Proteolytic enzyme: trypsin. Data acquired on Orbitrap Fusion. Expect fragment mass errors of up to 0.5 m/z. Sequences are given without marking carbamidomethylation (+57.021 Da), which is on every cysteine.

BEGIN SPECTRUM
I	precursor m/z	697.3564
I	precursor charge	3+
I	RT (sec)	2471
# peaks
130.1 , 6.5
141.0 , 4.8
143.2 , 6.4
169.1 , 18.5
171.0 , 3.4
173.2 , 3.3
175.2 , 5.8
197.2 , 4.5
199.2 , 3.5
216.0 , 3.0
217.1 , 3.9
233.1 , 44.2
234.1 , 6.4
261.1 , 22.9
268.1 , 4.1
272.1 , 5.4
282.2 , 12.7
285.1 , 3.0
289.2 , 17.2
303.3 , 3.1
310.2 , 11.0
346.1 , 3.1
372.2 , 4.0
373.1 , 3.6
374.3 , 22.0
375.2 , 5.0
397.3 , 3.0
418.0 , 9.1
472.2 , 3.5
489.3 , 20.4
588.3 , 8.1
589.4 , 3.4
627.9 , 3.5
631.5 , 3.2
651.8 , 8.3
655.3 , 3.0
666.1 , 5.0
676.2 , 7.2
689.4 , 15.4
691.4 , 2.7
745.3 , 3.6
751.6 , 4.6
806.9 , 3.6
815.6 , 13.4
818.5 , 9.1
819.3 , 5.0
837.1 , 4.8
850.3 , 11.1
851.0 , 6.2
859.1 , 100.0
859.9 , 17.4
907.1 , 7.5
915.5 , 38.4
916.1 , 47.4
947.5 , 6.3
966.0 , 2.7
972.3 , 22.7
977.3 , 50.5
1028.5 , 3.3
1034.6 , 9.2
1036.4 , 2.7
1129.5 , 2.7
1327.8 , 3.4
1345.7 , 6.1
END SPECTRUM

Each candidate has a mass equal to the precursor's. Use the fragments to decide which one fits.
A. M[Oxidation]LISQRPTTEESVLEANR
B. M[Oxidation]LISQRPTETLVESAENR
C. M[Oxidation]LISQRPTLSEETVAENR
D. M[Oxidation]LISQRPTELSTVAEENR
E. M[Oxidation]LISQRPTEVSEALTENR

M[Oxidation]LISQRPTLSEETVAENR, choice C.

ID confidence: very strong
What each peak is: [(175.2, "y1+"), (233.1, "a2+"), (261.1, "b2+"), (272.1, "y2-NH3+"), (289.2, "y2+"), (374.3, "b3+"), (375.2, "b3+ 13C"), (418.0, "y3+"), (489.3, "y4+"), (588.3, "y5+"), (689.4, "y6+"), (745.3, "b6+"), (751.6, "y13++"), (815.6, "y14++"), (818.5, "y7+"), (837.1, "b15++"), (850.3, "y15-H2O++ or y15-NH3++"), (859.1, "y15++"), (915.5, "y16++"), (947.5, "y8+"), (972.3, "y17++"), (1034.6, "y9+"), (1129.5, "y10-H2O+"), (1345.7, "y12+")]